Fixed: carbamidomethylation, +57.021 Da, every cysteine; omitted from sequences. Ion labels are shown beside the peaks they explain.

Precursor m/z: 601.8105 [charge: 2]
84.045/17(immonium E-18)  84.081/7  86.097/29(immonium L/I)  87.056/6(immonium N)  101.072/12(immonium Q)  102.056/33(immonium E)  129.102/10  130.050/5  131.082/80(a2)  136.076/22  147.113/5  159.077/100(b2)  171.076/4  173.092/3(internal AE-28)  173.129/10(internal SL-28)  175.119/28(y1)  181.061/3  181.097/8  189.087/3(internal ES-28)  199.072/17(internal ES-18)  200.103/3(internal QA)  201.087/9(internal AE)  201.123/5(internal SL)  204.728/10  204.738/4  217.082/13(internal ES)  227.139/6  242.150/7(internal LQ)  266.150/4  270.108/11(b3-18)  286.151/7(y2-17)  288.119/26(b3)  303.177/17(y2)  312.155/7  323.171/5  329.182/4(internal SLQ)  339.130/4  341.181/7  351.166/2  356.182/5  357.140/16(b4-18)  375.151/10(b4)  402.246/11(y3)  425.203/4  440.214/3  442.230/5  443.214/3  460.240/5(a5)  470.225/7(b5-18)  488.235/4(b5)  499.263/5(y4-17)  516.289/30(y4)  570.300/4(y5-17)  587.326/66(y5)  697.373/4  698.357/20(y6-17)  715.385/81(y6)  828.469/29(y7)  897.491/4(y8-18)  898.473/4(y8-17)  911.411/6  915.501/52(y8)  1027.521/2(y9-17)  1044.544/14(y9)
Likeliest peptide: SAESLQANVQR (prob. 0.99)
Formula: C48H83N17O19
Monoisotopic mass: 1201.6051 Da
Explained intensity: 85%

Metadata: The protease here was trypsin. Instrument of acquisition: Q Exactive.